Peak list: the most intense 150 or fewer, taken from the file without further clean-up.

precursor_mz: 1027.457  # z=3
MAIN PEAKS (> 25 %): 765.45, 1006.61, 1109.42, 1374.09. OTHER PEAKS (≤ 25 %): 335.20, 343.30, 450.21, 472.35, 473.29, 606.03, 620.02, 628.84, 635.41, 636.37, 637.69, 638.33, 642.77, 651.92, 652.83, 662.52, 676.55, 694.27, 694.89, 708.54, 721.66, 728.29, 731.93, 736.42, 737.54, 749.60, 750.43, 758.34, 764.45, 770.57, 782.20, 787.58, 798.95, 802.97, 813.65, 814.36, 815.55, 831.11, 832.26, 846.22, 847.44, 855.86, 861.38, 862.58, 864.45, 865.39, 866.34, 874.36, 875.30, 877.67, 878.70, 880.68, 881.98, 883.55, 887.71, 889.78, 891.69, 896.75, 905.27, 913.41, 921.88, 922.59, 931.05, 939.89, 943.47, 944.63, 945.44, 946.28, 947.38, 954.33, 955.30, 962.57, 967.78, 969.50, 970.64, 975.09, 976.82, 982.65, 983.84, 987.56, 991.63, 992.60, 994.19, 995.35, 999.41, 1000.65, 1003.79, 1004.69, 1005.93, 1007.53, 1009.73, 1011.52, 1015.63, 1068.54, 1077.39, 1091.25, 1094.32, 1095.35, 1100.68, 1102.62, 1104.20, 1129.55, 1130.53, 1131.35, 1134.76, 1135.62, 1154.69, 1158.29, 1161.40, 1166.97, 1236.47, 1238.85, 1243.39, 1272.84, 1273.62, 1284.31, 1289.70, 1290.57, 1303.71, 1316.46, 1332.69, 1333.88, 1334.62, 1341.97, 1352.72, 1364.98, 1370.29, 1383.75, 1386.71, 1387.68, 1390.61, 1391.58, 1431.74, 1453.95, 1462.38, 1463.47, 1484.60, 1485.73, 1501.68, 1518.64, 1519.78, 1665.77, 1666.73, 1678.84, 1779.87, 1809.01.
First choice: (+229.16)-IAGYDDM(+15.99)GPHIFQTC(+57.02)PSANYFDC(+57.02)R (confidence 0.99)
Mods: a TMT 6/10/11-plex tag on the N-terminus, oxidation on M7, carbamidomethylation on C15 and carbamidomethylation on C23
Elemental formula: C131[13C]4H195N34[15N]O42S3
Cleavages seen: 15 of 23
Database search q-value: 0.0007
From protein: Proteasome subunit alpha type-1 (PSMA1, P25786)
Protein's organism: Homo sapiens
Measured neutral mass: 3079.349 Da
Order taken from the database: A2-D5, P9-H10, P16-S17, N19-F21, C23-R24
Ion assignments: [(335.20, "y2"), (343.30, "b1"), (450.21, "y3"), (651.92, "b10^2"), (708.54, "b11^2"), (749.60, "b5"), (750.43, "b5 13C"), (782.20, "b12^2"), (846.22, "b13^2"), (864.45, "b6"), (865.39, "b6 13C"), (874.36, "y6"), (887.71, "b14-18^2"), (945.44, "y7"), (946.28, "y7 13C"), (976.82, "b15^2"), (1006.61, "y16^2"), (1011.52, "b7"), (1104.20, "b18^2"), (1109.42, "y18^2"), (1129.55, "y9"), (1130.53, "y9 13C"), (1166.97, "y19^2"), (1289.70, "y10"), (1290.57, "y10 13C"), (1374.09, "b22^2"), (1390.61, "y11"), (1391.58, "y11 13C"), (1518.64, "y12"), (1665.77, "y13"), (1666.73, "y13 13C")]

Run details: The sample was sourced from Homo sapiens. Recorded for this sample: run type: fraction series; strain: Jurkat; material: cells; health: T-cell acute lymphoblastic leukemia cell line; time: 4 hours; tmt channels: vehicle (DMSO) x3, ALV1 1 µM, ALV2 1 µM; fraction: 13. Enzymatic digestion was performed using trypsin. Which instrument and fragmentation? Orbitrap Fusion Lumos and CID. Fragment m/z values are accurate only to about 0.5.